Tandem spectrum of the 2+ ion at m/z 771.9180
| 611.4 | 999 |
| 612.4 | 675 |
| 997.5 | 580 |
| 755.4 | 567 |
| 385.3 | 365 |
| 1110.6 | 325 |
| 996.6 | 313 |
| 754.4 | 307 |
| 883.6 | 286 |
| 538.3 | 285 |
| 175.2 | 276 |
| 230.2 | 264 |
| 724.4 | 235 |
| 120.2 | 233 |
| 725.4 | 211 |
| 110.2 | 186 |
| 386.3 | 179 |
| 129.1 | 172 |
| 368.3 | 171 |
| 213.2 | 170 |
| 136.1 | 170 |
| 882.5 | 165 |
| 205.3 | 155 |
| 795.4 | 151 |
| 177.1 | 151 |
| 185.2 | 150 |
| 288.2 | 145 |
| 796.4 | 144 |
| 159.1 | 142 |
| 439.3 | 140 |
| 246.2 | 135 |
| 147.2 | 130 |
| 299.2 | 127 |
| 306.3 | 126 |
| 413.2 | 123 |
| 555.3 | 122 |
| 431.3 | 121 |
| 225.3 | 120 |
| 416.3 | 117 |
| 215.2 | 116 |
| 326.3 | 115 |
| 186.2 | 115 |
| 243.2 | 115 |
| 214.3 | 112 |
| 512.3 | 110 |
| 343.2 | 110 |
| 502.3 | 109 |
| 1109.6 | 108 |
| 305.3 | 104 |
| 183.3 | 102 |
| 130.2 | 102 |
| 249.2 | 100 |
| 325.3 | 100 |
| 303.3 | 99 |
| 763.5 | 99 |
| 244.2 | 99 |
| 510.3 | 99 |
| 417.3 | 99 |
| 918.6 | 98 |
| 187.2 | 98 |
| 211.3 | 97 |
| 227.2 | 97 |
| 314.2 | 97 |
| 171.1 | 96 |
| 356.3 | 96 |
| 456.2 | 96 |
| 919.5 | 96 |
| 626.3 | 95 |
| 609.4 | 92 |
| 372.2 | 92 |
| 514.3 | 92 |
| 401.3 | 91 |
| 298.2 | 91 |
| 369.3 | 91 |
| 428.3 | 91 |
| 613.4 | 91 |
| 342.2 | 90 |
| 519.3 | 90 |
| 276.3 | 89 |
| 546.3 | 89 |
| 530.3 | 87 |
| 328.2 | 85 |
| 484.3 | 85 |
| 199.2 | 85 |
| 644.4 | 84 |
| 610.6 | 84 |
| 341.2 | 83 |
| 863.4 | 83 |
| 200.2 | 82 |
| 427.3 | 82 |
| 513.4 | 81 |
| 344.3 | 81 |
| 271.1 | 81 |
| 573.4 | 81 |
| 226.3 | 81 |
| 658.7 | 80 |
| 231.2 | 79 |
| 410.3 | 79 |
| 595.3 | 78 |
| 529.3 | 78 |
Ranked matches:
  GFTQLNSAIPEPLR (35%)
  GFTQLNSALPEPLR (30%)
  GFTQLNSAIPEPIR (30%)
I/L variants: identical fragment masses.
Neutral mass: 1541.821 Da
Peaks accounted for, taking the likeliest candidate: 120.2 is imm. F, 175.2 is y1, 177.1 is a2, 288.2 is b3-H2O or y2, 306.3 is b3, 368.3 is y3-NH3, 385.3 is y3, 410.3 is b8++, 514.3 is y4, 519.3 is a5, 529.3 is b5-H2O, 530.3 is b5-NH3, 611.4 is y5, 724.4 is y6, 795.4 is y7, 882.5 is y8, 996.6 is y9, 1109.6 is y10

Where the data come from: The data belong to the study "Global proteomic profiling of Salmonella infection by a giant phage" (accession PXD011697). enzyme=trypsin. Mass spectrometer used: Orbitrap Fusion Lumos. Fragment tolerance: 0.5 m/z.